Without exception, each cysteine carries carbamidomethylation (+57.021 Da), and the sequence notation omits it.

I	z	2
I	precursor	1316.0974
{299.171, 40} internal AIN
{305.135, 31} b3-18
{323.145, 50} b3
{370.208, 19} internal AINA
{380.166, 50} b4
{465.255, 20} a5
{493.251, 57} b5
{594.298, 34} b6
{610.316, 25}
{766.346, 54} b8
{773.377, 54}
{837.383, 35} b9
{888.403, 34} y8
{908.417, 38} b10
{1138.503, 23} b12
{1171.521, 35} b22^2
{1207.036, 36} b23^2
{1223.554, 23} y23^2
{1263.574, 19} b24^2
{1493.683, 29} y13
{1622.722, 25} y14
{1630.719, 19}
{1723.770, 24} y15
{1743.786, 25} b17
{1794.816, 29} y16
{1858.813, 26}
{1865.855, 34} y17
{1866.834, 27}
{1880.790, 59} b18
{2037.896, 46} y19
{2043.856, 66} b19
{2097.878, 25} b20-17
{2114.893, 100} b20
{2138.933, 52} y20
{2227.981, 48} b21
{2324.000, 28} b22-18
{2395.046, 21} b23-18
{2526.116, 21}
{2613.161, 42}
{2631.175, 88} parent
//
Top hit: ANHGLTGDAATETNNYIDYAINALS and a sodium ion in place of a proton (+21.982 Da), position not fixed by the fragments
Confidence: 90%
Protein: C-phycocyanin subunit alpha (cpcA, P03943); Position in protein: 138-162

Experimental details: Species listed for the study: Synechococcus sp. and Picosynechococcus sp. PCC 7002. Conditions of this sample: strain: PCC 7002; material: cells; medium: A+ medium, 37 °C, continuous light; treatment: biotin-phenol 2.5 mM 30 min then H2O2 10 mM 1 min (APEX2 labelling); extract: streptavidin enrichment of biotinylated proteins, on-bead trypsin digest. The digesting enzyme was trypsin. Spectra were acquired on Q Exactive HF-X. Processing: isotope clusters collapsed and converted to charge 1; other peaks left as measured.